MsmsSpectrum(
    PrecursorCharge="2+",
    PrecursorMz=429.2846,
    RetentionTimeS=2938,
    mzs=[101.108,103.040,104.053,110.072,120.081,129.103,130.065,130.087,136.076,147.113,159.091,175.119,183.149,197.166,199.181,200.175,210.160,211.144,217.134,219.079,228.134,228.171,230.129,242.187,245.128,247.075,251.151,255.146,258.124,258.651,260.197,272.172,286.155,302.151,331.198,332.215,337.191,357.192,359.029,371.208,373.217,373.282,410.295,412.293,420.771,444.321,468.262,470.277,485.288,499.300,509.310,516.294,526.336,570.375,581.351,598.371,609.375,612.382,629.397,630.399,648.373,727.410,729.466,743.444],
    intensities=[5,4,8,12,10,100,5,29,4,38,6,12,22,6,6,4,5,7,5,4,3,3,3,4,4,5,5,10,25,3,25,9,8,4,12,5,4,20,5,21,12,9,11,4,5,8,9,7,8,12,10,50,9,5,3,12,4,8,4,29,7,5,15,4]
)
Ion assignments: 147.113 (y1 +K), 260.197 (y2 +I), 373.282 (y3 +I), 444.321 (y4 +A), 630.399 (y5 +W), 729.466 (y6 +V), 228.171 (b2 +KV), 485.288 (b4 +WA), 598.371 (b5 +I), 129.103 (y1-H2O), 130.087 (y1-NH3), 242.187 (y2-H2O), 210.160 (b2-H2O), 211.144 (b2-NH3), 468.262 (b4-NH3), 101.108 (a1), 200.175 (a2), 570.375 (a5), 420.771 (prec-NH3²⁺), 357.192 (internal VWA), 371.208 (internal WAI), 470.277 (internal VWAI), 159.091 (W immonium)
Putative peptide: KVWAIIK
Confidence: confident, 99%
Other candidates: nothing close
Mass error: +1.4 ppm
Matched intensity: 52%
Cleavages seen: 6 of 6
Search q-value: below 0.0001
Measured neutral mass: 856.555 Da

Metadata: Species: Drosophila melanogaster. Digest: trypsin. Instrument: Q Exactive, HCD.